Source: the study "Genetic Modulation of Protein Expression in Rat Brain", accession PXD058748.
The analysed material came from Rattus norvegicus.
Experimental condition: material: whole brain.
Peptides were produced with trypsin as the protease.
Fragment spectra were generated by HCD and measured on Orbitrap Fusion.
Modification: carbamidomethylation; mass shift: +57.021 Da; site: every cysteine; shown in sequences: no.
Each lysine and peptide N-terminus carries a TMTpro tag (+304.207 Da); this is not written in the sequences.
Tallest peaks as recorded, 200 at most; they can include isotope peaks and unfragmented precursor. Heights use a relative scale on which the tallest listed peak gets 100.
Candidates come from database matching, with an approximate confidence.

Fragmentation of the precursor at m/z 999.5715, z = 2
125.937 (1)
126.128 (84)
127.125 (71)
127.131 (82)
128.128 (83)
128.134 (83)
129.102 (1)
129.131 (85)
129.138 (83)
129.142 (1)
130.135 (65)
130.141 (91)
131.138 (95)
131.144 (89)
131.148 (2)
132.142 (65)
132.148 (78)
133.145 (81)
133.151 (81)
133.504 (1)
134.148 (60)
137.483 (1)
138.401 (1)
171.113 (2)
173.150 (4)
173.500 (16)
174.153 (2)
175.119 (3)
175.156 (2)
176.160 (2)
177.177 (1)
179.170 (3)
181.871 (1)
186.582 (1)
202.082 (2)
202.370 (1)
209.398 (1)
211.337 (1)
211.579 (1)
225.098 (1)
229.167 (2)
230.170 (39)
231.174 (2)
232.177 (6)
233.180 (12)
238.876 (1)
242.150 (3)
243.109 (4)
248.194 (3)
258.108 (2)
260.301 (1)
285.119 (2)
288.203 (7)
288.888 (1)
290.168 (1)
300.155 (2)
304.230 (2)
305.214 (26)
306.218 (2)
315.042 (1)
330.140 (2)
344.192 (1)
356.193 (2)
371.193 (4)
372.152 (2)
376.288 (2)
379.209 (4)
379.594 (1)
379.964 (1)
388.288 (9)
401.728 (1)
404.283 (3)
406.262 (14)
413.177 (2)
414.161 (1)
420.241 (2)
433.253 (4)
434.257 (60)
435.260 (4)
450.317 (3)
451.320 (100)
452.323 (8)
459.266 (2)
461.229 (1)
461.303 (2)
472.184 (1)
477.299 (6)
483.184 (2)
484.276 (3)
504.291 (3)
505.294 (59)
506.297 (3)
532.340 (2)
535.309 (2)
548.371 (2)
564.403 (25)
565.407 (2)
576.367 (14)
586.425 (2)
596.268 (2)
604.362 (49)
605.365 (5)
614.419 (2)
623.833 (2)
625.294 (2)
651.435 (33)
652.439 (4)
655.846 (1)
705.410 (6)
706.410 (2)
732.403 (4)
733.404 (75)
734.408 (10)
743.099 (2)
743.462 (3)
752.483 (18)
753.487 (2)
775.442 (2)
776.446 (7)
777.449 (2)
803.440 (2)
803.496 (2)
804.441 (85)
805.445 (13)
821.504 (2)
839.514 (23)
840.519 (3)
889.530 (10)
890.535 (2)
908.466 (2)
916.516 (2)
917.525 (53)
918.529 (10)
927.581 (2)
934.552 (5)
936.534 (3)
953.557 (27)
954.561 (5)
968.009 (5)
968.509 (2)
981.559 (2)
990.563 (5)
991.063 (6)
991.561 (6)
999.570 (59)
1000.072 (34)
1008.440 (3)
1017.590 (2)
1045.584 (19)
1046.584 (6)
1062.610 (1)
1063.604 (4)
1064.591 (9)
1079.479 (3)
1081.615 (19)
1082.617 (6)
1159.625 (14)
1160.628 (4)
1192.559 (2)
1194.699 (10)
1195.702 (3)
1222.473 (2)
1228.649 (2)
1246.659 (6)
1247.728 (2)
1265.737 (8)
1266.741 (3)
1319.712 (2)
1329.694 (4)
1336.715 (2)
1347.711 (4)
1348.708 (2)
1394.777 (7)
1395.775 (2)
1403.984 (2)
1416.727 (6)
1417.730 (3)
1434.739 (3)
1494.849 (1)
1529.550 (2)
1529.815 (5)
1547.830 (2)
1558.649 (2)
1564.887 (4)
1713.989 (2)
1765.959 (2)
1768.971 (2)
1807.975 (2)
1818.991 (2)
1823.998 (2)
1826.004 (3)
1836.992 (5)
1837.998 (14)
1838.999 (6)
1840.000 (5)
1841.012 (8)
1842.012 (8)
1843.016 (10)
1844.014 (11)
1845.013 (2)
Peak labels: 451.320 y1, 131.138 reporter, 130.141 reporter, 131.144 reporter, 804.441 b5, 129.131 reporter, 126.128 reporter, 129.138 reporter, 128.128 reporter, 128.134 reporter, 127.131 reporter, 133.151 reporter, 133.145 reporter, 132.148 reporter, 733.404 b4, 127.125 reporter, 130.135 reporter, 132.142 reporter, 134.148 reporter, 434.257 b1, 505.294 b2, 999.570 p^2, 917.525 b6, 604.362 b3, 1000.072 p^2 iso1, 651.435 y3, 953.557 y6, 305.214 cleaved tag, 564.403 y2, 839.514 y5, 1081.615 y7, 1045.584 b7, 752.483 y4, 576.367 a3, 1159.625 b8, 406.262 a1, 805.445 b5 iso1, 889.530 a6, 734.408 b4 iso1, 918.529 b6 iso1, 1194.699 y8, 1064.591 y7-NH3, 452.323 y1 iso1, 1265.737 y9, 1394.777 y10, 776.446 a5, 705.410 a4, 991.561 p-H2O^2 iso2, 477.299 a2, 1416.727 b11-H2O, 991.063 p-H2O^2 iso1, 1046.584 b7 iso1, 1246.659 b9, 1082.617 y7 iso1, 954.561 y6 iso1, 605.365 b3 iso1, 990.563 p-H2O^2, 1529.815 b12-H2O, 1347.711 b10, 435.260 b1 iso1, 1160.628 b8 iso1, 652.439 y3 iso1, 1329.694 b10-H2O, 1063.604 y7-H2O, 1564.887 y12, 371.193 internal AVEA, 243.109 internal QN, 506.297 b2 iso1, 1434.739 b11, 1195.702 y8 iso1, 1417.730 b11-H2O iso1, 242.150 internal IQ, 840.519 y5 iso1, 1266.741 y9 iso1, 936.534 y6-NH3, 1395.775 y10 iso1, 300.155 internal AVE, 1228.649 b9-H2O, 753.487 y4 iso1, 1017.590 a7, 777.449 a5 iso1, 821.504 y5-H2O, 706.410 a4 iso1, 565.407 y2 iso1, 890.535 a6 iso1, 1547.830 b12, 356.193 internal IQN, 1348.708 b10 iso1, 171.113 internal AV, 202.082 internal NS, 1319.712 a10, 330.140 internal QNS, 1247.728 y9-H2O, 306.218 cleaved tag iso1, 131.148 reporter, 129.142 reporter
Leading candidate: EAVEAIQNSTSIK - near certain
Mods: only the fixed ones
Elemental formula: C74[13C]14H150N18[15N]4O29
Matched intensity: 87%
Backbone bonds with an ion: 12 of 12
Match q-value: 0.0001
Protein: Cullin-4B (Cul4b, A6JMK5)
Location: 280-292
Protein's organism: Rattus norvegicus
Residues the ladder does not order: none